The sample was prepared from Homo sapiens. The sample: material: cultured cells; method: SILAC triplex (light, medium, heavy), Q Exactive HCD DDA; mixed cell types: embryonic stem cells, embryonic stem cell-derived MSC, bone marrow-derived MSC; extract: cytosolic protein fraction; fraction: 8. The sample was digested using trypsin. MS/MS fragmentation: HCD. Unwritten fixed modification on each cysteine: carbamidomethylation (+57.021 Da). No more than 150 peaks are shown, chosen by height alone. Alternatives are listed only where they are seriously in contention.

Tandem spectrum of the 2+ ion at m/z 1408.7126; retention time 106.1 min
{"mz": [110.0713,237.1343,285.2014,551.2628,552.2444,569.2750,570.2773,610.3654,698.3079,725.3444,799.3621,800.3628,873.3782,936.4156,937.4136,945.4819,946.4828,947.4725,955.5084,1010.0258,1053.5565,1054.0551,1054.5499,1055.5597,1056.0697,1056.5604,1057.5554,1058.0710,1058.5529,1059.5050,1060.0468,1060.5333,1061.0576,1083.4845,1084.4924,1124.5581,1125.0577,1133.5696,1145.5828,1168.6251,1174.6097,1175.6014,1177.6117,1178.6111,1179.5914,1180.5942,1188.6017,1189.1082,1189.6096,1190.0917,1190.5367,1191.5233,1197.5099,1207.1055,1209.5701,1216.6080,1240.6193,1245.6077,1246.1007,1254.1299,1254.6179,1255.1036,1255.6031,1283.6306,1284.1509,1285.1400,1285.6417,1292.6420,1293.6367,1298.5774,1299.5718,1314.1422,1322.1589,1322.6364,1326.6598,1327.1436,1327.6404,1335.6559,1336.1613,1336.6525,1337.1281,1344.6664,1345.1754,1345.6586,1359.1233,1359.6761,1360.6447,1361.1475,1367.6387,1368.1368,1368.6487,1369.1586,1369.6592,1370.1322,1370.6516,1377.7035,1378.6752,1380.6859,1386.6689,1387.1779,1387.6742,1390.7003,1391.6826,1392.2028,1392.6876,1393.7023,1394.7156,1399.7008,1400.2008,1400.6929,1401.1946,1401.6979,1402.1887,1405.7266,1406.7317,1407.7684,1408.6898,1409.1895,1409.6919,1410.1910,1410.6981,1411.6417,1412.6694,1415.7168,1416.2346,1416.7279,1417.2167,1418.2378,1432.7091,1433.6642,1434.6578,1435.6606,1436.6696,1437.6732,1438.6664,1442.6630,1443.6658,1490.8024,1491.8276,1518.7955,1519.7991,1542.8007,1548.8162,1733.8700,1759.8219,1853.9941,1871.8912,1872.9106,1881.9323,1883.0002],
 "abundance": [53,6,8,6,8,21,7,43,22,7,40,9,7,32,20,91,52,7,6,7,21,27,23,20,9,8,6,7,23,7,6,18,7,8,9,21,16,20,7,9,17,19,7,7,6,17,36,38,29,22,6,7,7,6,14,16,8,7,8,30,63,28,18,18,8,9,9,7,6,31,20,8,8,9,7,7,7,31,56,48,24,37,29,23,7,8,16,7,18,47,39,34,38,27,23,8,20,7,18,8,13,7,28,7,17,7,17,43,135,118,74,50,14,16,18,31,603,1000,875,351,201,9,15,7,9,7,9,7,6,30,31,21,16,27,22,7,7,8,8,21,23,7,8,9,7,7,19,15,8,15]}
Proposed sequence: RKPVEGYDISFLITNFHTEQMYK - confident
Formula: C129H194N32O37S
Matched intensity: 72%
Backbone bonds with an ion: 17 of 22
Order not shown by the fragments: R1-K2, P3-E5, G6-D8
Assignments: 569.28 y4, 698.31 y5 +E, 799.36 y6 +T, 936.42 y7 +H, 1083.48 y8 +F, 1197.51 y9 +N, 1298.58 y10 +T, 1411.64 y11 +I, 1871.89 y15, 285.20 b2 +RK, 610.37 b5 +PVE, 945.48 b8 +GYD, 1058.55 b9 +I, 1145.58 b10 +S, 1292.64 b11 +F, 1405.73 b12 +L, 1518.80 b13 +I, 1060.05 b18++, 1124.56 b19++ +E, 1188.60 b20++ +Q, 1254.13 b21++ +M, 1335.66 b22++ +Y, 551.26 y4-H2O, 552.24 y4-NH3, 1209.57 y20-NH3++, 1322.16 y22-NH3++, 1179.59 b20-H2O++, 1245.61 b21-NH3++, 1326.66 b22-H2O++, 1327.14 b22-NH3++, 1399.70 precursor-H2O++, 1400.20 precursor-NH3++, 1408.69 precursor++, 110.07 Imm-H, 570.28 y4 isotope, 800.36 y6 isotope, 937.41 y7 isotope, 946.48 b8 isotope, 1084.49 y8 isotope, 1125.06 b19++ isotope, 1189.11 b20++ isotope, 1189.61 b20++ 2nd isotope, 1246.10 b21-NH3++ isotope, 1293.64 b11 isotope, 1299.57 y10 isotope, 1327.64 b22-NH3++ isotope, 1336.16 b22++ isotope, 1336.65 b22++ 2nd isotope, 1400.69 precursor-NH3++ isotope, 1401.19 precursor-NH3++ 2nd isotope, 1401.70 precursor-NH3++ 3rd isotope, 1406.73 b12 isotope, 1409.19 precursor++ isotope, 1409.69 precursor++ 2nd isotope, 1410.19 precursor++ 3rd isotope, 1519.80 b13 isotope